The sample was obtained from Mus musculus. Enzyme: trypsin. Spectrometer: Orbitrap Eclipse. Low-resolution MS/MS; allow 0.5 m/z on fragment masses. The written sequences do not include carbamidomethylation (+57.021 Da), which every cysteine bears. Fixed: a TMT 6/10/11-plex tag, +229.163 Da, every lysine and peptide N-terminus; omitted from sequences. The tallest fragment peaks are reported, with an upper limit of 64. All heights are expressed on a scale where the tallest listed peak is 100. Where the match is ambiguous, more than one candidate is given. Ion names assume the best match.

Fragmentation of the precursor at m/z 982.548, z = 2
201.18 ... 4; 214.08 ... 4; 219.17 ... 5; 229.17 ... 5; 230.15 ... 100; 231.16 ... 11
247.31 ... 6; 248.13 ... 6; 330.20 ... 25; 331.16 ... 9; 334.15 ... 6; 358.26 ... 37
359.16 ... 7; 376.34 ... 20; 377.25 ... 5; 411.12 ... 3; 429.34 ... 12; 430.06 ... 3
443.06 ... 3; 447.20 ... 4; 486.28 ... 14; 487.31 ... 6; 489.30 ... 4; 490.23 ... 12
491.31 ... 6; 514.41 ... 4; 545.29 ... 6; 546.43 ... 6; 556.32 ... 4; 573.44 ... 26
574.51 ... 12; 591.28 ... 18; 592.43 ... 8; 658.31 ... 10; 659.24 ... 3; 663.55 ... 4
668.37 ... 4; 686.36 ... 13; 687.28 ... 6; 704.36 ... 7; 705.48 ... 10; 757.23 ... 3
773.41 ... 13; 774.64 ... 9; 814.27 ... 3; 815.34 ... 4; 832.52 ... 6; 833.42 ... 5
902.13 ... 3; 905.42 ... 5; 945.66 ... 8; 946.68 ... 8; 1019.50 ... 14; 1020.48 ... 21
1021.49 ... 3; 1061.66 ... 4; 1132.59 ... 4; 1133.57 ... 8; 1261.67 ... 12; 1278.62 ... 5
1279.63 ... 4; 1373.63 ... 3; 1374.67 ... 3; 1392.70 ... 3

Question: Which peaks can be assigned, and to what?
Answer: b1+ 358.26, b4+ 573.44, a1+ 330.20, y1+ 376.34, y3+ 591.28, b8+ 1019.50, b3+ 486.28, b5+ 686.36, b6+ 773.41, y9-NH3+ 1261.67, y2+ 490.23, b4+ iso1 574.51, b2+ 429.34, a5+ 658.31, y6+ 945.66, y3+ iso1 592.43, y4+ 704.36, a4+ 545.29, b3+ iso1 487.31, b5+ iso1 687.28, y5+ 832.52, y9+ 1278.62, y1+ iso1 377.25, b5-H2O+ 668.37, b4-NH3+ 556.32, b9+ 1132.59, y9+ iso1 1279.63, b2-H2O+ 411.12

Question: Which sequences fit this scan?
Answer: QAGSISMDLQLTNK
Confidence in the match: 0.99
Competing matches: none

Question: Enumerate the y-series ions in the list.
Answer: y1, y2, y3, y4, y5, y6 and y9.

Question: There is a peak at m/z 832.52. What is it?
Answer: mz=832.52; ion=y5+; description=the last 5 residues (QLTNK), charge 1+

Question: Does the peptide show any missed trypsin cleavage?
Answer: No.